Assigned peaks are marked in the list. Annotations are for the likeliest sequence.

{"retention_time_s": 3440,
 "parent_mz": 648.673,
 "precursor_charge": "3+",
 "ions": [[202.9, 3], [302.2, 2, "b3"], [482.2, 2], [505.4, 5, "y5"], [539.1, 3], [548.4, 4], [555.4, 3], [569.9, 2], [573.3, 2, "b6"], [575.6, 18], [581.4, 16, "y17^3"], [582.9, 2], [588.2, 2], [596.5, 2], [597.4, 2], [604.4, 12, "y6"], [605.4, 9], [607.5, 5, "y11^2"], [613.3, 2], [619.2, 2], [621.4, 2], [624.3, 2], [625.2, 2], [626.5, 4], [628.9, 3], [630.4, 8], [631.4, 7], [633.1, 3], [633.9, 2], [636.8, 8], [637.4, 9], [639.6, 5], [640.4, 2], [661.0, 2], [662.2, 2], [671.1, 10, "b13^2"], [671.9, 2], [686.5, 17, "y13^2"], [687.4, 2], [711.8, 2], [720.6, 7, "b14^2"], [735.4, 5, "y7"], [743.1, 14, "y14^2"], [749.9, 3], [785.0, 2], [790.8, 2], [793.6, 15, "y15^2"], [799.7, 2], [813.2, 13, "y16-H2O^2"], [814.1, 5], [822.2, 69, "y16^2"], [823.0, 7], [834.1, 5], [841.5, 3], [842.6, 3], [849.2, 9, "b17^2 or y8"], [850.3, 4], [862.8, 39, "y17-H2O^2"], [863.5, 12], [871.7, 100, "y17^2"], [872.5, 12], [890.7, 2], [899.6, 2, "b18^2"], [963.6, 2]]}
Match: AMVGTLASHINNMVTGVTK (0.99)
PTMs: none | Chemical formula: C82H142N24O26S2 | Bonds covered: 10 of 18 | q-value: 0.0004 | Precursor neutral mass: 1942.997 Da

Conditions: Conditions of this sample: run type: fraction series; organism: Methanosaeta and Candidatus Velamenicoccus archaeovorus (enrichment culture); material: cells; medium: methanogenic medium with limonene as carbon source; fraction: gel slice 10. Digestion enzyme: trypsin. Spectra were recorded on LTQ Orbitrap Velos using CID fragmentation. Fragment masses are of low resolution, good to about 0.5 m/z.